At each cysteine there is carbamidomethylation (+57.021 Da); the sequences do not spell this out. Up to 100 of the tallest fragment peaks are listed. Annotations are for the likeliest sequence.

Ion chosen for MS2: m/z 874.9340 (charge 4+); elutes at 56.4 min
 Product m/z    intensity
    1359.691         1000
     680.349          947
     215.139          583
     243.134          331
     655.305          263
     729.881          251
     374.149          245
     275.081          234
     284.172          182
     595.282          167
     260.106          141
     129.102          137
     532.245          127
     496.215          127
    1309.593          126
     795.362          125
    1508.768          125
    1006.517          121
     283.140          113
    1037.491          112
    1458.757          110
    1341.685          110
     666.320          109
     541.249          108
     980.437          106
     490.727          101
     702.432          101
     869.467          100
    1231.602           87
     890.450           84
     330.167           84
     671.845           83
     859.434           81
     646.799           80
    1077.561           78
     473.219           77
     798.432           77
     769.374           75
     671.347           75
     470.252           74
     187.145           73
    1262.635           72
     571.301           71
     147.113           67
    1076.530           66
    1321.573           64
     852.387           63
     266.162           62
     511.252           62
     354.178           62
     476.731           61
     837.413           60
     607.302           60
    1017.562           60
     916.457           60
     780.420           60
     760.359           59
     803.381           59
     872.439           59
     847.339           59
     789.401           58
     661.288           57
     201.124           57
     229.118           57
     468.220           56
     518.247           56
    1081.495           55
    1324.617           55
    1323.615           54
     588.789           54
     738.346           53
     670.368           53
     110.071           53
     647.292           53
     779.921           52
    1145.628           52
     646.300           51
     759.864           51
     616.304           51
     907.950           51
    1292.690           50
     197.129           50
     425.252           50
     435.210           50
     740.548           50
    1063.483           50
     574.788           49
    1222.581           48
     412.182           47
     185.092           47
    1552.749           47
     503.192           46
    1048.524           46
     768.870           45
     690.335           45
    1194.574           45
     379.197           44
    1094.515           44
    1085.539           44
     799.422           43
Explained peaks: y1 at 147.113, y2 at 284.172, y3 at 470.252, y4 at 571.301, y5 at 670.368, y6 at 798.432, y7 at 869.467, y8 at 1006.517, y9 at 1077.561, y11 at 1262.635, y12 at 1359.691, y12^2+ at 680.349, y13 at 1458.757, y13^2+ at 729.881, y15^2+ at 859.434, y16^2+ at 916.457, b2 at 243.134, b7 at 738.346, b8 at 837.413, b10 at 1037.491, b11 at 1094.515, b12 at 1222.581, b13 at 1323.615, y1-18 at 129.102, y2-18 at 266.162, y6-18 at 780.420, y12-18 at 1341.685, y12-18^2+ at 671.347, y12-17^2+ at 671.845, y16-17^2+ at 907.950, a2 at 215.139, a12 at 1194.574, internal-PS at 185.092, internal-VP at 197.129, internal-VT at 201.124, internal-LD at 229.118, internal-CV at 260.106, internal-NC at 275.081, internal-PGQ at 283.140, internal-TLD at 330.167, internal-PGQA at 354.178, internal-NCV at 374.149, internal-NCVV at 473.219, internal-PSSSH at 496.215, internal-DLNC at 503.192, internal-PSSSHV at 595.282, imm. H at 110.071, b13 iso1 at 1324.617
Ranked matches:
- IEPSSSHVAEGQTLDLNCVVPGQAHAQVTWHK via the M+1 peak, 0.90
PTMs: only the fixed ones | Formula: C151H235N45O49S | Theoretical neutral mass: 3494.7001 Da | Matched intensity: 65% | Backbone bonds with an ion: 21 of 31 | Protein match: Basement membrane-specific heparan sulfate proteoglycan core protein (HSPG2, P98160) | Position in protein: 2156-2187 | Organism: Homo sapiens | Measured neutral mass: 3495.707 Da (M+1 peak)

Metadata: The analysed material came from Homo sapiens. Recorded for this sample: clinical group: histologically normal; time: adult; material: pancreas; extract: basic reversed-phase peptide fractionation; method: basic reversed-phase fractionation, LTQ Orbitrap Elite; fraction: 15. The protease used was trypsin. Fragmentation used: HCD.